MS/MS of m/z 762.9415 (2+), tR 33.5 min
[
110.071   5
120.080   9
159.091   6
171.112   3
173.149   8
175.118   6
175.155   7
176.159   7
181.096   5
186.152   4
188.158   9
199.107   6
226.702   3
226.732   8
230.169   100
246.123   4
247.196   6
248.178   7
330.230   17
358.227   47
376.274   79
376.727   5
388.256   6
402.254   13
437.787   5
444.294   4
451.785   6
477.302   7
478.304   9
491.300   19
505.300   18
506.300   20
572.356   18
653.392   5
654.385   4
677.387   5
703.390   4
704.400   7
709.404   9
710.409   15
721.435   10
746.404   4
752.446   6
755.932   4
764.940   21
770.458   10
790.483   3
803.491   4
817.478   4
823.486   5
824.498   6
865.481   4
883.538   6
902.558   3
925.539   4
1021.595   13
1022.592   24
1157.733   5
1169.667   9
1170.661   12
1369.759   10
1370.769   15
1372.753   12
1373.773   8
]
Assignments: 376.274 [y1 +K[+229.1629]]; 709.404 [y4 +GFE]; 358.227 [b1 +[+229.1629]-Q]; 505.300 [b2 +F]; 703.390 [b4 +PT]; 330.230 [a1]; 477.302 [a2]; 120.080 [F immonium]; 230.169 [whole tag]
Putative IDs:
#1 [+229.1629]-QFPTIGFEK[+229.1629]	firm
Mods: a TMT 6/10/11-plex tag on the N-terminus and a TMT 6/10/11-plex tag on K9
Mass error: -4.5 ppm
Bonds covered: 5 of 8
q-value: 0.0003
Observed mass: 1523.868 Da
Order taken from the database: P3-T4, G6-E8

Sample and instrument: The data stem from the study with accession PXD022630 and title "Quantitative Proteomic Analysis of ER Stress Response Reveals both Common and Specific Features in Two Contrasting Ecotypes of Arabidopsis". The biological material was derived from Arabidopsis thaliana. Recorded for this sample: material: whole seedlings. Peptides were produced with trypsin as the protease. MS/MS on Q Exactive, fragmentation by HCD.